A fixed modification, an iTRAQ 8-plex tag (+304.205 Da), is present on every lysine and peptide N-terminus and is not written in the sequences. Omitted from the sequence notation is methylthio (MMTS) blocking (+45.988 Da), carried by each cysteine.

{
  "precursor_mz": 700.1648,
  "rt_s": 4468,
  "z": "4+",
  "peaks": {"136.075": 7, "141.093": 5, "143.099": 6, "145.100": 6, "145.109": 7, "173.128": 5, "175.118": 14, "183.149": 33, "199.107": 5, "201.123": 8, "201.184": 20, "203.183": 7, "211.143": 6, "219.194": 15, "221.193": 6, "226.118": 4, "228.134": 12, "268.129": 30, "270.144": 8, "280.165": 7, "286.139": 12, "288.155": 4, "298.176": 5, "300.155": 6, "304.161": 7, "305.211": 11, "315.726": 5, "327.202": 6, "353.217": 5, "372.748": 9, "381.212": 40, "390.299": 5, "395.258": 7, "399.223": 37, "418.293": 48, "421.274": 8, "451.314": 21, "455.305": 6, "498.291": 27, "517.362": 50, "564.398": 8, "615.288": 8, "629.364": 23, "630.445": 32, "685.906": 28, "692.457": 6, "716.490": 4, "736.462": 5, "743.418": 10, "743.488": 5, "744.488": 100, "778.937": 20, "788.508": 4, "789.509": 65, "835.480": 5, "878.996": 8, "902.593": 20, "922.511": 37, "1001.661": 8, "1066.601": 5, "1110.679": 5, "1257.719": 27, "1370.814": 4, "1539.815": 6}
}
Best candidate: IVLNPISSLADLPLKNYYR, probability 0.99
Modified residues: only the fixed ones | Chemical formula: C116[13C]14H213N31[15N]2O34 | Bond coverage: 13 of 18
What each peak is: 136.08 (immonium Y), 173.13 (IS-CO internal), 175.12 (y1), 183.15 (PI-CO internal), 201.12 (IS internal), 211.14 (PI internal), 228.13 (LN internal), 270.14 (ISS-H2O internal), 280.17 (PIS-H2O internal), 288.16 (ISS internal), 298.18 (PIS internal), 300.16 (LAD internal), 305.21 (whole tag), 327.20 (VLN internal), 390.30 (a1), 418.29 (b1), 498.29 (PISSL internal), 517.36 (b2), 615.29 (y4), 629.36 (y7++), 630.45 (b3), 685.91 (y8++), 716.49 (a4), 743.42 (y9++), 744.49 (b4), 778.94 (y10++), 835.48 (y11++), 879.00 (y12++), 922.51 (y13++), 1110.68 (b8-H2O), 1257.72 (y7), 1370.81 (y8)

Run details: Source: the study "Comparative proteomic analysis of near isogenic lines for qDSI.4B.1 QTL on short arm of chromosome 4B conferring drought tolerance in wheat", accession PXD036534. The biological source of the sample is Triticum aestivum. Sample details: strain: near-isogenic line pair qDSI.4B.1-8; material: flag leaf; time: 7 days after anthesis; fraction: 8. For digestion, trypsin was used. Spectra were acquired on Q Exactive HF.